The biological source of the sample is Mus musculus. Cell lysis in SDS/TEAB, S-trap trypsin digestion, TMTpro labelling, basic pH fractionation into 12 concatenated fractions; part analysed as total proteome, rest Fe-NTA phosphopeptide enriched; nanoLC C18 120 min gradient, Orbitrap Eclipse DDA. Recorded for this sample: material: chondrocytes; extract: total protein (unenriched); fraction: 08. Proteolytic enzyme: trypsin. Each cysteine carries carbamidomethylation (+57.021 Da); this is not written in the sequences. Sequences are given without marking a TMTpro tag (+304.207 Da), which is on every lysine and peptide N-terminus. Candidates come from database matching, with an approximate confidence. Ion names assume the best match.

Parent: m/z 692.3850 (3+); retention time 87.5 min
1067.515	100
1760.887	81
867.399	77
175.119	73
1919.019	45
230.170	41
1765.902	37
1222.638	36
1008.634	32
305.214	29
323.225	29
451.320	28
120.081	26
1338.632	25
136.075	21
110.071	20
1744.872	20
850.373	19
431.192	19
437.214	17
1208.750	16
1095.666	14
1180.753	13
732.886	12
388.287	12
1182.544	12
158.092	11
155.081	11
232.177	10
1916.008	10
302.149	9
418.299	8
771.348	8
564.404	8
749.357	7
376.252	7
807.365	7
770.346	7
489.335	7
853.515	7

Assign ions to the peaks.
175.119 [y1] | 437.214 [y3] | 770.346 [y6] | 867.399 [y7] | 1067.515 [y9] | 1182.544 [y10] | 1338.632 [y12] | 1008.634 [b4] | 1095.666 [b5] | 1208.750 [b6] | 158.092 [y1-NH3] | 850.373 [y7-NH3] | 1180.753 [a6] | 155.081 [int PG] | 302.149 [int PGF] | 431.192 [int PGFE] | 120.081 [F immonium] | 305.214 [whole tag]

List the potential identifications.
KGVDSIPGFEFDR
Confidence: 0.99

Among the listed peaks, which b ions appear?
b4, b5 and b6.

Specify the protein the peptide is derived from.
Aminopeptidase B (Rnpep, Q8VCT3), residues 469 to 481.

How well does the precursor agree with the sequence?
The expected m/z is 692.3854, making the error -0.6 ppm.